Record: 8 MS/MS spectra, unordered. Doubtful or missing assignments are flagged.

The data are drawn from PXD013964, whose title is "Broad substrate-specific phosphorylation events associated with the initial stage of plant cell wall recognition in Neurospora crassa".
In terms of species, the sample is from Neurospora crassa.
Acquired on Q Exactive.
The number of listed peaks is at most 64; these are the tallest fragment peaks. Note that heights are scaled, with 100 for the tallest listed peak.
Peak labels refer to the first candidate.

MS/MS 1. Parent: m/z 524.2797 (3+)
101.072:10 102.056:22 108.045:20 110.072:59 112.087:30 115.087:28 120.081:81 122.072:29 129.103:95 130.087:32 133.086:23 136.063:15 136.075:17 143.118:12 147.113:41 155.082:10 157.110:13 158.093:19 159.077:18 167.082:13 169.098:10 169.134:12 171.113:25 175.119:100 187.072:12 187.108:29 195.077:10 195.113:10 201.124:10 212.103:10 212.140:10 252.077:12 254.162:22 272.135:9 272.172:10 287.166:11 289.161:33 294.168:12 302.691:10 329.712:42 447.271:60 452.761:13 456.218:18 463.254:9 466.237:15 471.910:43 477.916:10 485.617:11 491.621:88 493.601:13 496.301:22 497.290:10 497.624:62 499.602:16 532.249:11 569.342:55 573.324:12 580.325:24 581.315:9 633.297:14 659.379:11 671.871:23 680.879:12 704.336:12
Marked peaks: no ion series assigned
Call: unknown

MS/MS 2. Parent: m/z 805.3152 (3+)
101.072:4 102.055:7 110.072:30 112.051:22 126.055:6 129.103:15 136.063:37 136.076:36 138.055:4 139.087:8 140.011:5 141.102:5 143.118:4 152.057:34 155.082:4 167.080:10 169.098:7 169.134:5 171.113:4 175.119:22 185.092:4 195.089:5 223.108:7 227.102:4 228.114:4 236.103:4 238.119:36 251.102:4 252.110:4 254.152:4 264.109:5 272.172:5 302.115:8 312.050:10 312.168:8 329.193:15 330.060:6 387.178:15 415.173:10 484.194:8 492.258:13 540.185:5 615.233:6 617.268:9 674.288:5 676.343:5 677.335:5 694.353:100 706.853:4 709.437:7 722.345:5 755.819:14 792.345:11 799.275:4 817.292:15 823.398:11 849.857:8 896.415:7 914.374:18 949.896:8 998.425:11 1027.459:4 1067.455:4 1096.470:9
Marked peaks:
y1: 175.119
y3: 329.193
y4: 492.258
y6: 722.345
y7: 823.398
y9: 1067.455
y13 2+: 792.345
y14 2+: 849.857
y15 2+: 914.374
y16 2+: 949.896
y17 2+: 998.425
b2: 251.102
y3-NH3: 312.168
y4-NH3 2+: 238.119
a2: 223.108
imm E: 102.055
imm Y: 136.076
Call: YSS(+79.97)PAEDMNRDEDTTEYPGR at M+1 (fairly high)
Monoisotopic mass: 2411.9213 Da | Order not fixed by the main ion series: Y1-S2, M8-D11, E12-D13, T15-E16, P18-G19

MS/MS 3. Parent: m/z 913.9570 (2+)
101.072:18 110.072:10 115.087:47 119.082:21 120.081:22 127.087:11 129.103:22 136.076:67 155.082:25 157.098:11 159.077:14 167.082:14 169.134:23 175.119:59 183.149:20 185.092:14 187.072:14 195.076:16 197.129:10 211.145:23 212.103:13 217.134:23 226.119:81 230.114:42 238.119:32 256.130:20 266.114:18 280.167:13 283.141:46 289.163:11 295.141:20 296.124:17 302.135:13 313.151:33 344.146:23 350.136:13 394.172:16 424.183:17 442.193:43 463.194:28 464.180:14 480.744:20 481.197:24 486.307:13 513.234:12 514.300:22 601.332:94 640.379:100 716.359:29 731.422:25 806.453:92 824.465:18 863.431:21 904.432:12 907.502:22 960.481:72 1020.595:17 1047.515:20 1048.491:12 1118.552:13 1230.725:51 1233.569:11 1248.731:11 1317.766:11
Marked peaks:
y1: 175.119
y4: 486.307
y6: 640.379
y8: 904.432
b2: 187.072
y8-H3PO4: 806.453
y9-H3PO4: 907.502
y10-H3PO4: 1020.595
y12-H3PO4: 1230.725
y13-H3PO4: 1317.766
b3-H2O: 266.114
b4-H2O: 394.172
a2: 159.077
a3: 256.130
GPQ internal: 283.141
PQS-H2O internal: 295.141
PQS internal: 313.151
imm Q: 101.072
Call: EGPQSPLLTPS(+79.97)PGPLTR (fairly high) / EGPQSPLLT(+79.97)PSPGPLTR (very low)
Localization is not certain.
Monoisotopic mass: 1825.8975 Da | Order not fixed by the main ion series: E1-G2, P3-T9, P10-S11, P12-G13, P14-T16

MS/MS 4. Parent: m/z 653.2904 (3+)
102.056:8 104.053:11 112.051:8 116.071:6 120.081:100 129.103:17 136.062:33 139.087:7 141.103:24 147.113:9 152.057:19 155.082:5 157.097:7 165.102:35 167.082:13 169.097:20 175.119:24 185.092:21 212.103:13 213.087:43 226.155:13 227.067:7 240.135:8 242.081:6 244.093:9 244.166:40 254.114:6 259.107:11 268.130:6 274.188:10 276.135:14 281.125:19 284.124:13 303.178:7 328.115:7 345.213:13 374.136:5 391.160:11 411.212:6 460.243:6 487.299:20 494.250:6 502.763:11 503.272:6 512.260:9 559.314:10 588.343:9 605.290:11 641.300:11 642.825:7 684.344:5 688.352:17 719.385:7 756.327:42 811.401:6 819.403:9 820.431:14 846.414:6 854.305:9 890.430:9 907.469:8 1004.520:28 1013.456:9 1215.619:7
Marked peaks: no ion series assigned
Call: not identified

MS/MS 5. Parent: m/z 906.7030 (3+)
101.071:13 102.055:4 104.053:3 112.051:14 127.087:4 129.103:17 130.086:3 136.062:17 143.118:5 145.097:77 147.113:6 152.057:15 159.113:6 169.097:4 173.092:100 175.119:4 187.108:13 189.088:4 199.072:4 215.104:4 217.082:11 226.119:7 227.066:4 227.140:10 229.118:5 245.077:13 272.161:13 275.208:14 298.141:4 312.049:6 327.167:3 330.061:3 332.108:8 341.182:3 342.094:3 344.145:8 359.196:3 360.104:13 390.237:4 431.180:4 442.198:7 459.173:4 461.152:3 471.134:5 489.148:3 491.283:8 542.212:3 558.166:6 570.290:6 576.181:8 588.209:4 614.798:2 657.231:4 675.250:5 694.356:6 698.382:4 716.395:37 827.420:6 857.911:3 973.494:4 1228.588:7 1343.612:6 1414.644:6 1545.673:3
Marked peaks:
y1: 147.113
y2: 275.208
y3: 390.237
y4: 491.283
y6: 716.395
y8: 973.494
b2: 173.092
b3: 272.161
b4: 359.196
y1-H2O: 129.103
y1-NH3: 130.086
y3-NH3 2+: 187.108
y6-H2O: 698.382
y7-NH3: 827.420
y11-H3PO4: 1228.588
y11-H3PO4 2+: 614.798
y12-H3PO4: 1343.612
y13-H3PO4: 1414.644
b4-H2O: 341.182
a2: 145.097
SE-CO internal: 189.088
SE-H2O internal: 199.072
DV internal: 215.104
SE internal: 217.082
QP internal: 226.119
ED-H2O internal: 227.066
VE internal: 229.118
ED internal: 245.077
PQT internal: 327.167
SED internal: 332.108
DED-H2O internal: 342.094
EDV internal: 344.145
DED internal: 360.104
VSED internal: 431.180
PQTD internal: 442.198
DEDV internal: 459.173
SEDE internal: 461.152
EDED internal: 489.148
PQTDK internal: 570.290
imm Q: 101.071
imm E: 102.055
imm M: 104.053
Call: TAVSEDEDVEMADAS(+79.97)DEQPQTDKK (high)
Monoisotopic mass: 2717.0899 Da | Order not fixed by the main ion series: T1-A2, E5-D16, E17-Q18, P19-Q20

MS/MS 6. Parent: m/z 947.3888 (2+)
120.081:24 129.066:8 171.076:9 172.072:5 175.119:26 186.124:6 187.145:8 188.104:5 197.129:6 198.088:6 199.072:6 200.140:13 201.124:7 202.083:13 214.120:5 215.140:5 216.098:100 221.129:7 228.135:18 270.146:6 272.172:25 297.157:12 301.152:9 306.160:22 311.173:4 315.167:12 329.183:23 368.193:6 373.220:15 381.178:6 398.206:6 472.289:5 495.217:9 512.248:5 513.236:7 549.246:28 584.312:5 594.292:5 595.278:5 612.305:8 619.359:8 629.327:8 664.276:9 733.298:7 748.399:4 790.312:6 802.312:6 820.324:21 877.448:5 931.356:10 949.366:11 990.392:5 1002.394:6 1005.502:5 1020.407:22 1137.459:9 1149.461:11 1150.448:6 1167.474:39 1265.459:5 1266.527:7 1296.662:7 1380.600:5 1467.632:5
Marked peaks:
y1: 175.119
y2: 306.160
y4: 549.246
y5: 664.276
y10: 1265.459
b2: 216.098
b3: 329.183
b6: 629.327
y6-H3PO4: 733.298
y7-H3PO4: 820.324
y8-H3PO4: 949.366
y9-H3PO4: 1020.407
y10-H3PO4: 1167.474
y12-H3PO4: 1380.600
y13-H3PO4: 1467.632
b2-H2O: 198.088
b2-NH3: 199.072
b3-H2O: 311.173
b4-H2O: 398.206
b5-H2O: 512.248
b5-NH3: 513.236
b6-NH3: 612.305
a2: 188.104
NV-CO internal: 186.124
NL-CO internal: 200.140
LS internal: 201.124
SN internal: 202.083
NV internal: 214.120
NL internal: 228.135
NLS-H2O internal: 297.157
SNV internal: 301.152
NLS internal: 315.167
imm F: 120.081
Call: TNLSNVFAESS(+79.97)DNEMR (medium) / TNLSNVFAES(+79.97)SDNEMR (very low)
Localization is not certain.

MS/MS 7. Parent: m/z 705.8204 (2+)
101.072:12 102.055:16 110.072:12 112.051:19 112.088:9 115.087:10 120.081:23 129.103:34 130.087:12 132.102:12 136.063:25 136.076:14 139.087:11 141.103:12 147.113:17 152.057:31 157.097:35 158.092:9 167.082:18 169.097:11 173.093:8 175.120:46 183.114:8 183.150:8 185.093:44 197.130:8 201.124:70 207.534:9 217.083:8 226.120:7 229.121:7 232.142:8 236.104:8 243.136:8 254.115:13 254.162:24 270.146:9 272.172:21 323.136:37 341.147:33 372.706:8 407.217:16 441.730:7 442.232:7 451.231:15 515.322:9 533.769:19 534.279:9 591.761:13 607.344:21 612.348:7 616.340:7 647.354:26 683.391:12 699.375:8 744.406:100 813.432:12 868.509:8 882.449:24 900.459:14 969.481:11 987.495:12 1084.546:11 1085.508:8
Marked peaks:
y1: 175.120
y3: 451.231
y5: 647.354
y6: 744.406
y6 2+: 372.706
y10 2+: 591.761
b2: 229.121
y1-NH3: 158.092
y7-H3PO4: 813.432
y7-H3PO4 2+: 407.217
y8-H3PO4: 900.459
y9-H3PO4: 987.495
y10-H3PO4: 1084.546
a2: 201.124
imm E: 102.055
imm R-NH3: 112.088
imm F: 120.081
Call: DIPSSS(+79.97)PPVFER (high)
Monoisotopic mass: 1409.6228 Da | Order not fixed by the main ion series: D1-I2, P3-S6, P8-V9, F10-E11

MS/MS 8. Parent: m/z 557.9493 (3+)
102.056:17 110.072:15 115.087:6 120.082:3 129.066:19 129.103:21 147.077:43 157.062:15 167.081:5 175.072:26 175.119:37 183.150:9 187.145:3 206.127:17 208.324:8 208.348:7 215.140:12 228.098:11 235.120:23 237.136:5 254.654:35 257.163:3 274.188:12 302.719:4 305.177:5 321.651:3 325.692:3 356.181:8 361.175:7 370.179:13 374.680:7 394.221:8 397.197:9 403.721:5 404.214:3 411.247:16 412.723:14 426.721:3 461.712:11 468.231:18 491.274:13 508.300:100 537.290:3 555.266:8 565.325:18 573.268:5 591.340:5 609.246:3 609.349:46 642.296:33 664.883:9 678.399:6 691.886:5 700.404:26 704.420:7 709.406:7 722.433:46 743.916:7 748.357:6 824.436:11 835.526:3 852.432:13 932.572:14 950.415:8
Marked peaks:
y1: 175.119
y2: 274.188
y3: 411.247
y3 2+: 206.127
y4: 508.300
y4 2+: 254.654
y5: 609.349
y5 2+: 305.177
y6: 722.433
y8: 932.572
b2: 175.072
b9: 950.415
y2-NH3: 257.163
y3-NH3: 394.221
y4-NH3: 491.274
y5-H2O: 591.340
y6-H2O: 704.420
y12-H3PO4 2+: 664.883
y14-H3PO4 2+: 743.916
b2-H2O: 157.062
b3-H2O: 228.098
b6-H2O: 555.266
b7-H3PO4: 642.296
b7-H3PO4 2+: 321.651
b8-H3PO4 2+: 370.179
b9-H3PO4: 852.432
b9-H3PO4 2+: 426.721
a2: 147.077
AG internal: 129.066
LT-CO internal: 187.145
LT internal: 215.140
PH internal: 235.120
HV internal: 237.136
imm H: 110.072
Call: SSAGRNS(+79.97)PLLTPHVR (high)
Monoisotopic mass: 1670.8254 Da | Order not fixed by the main ion series: A3-S7, P8-L9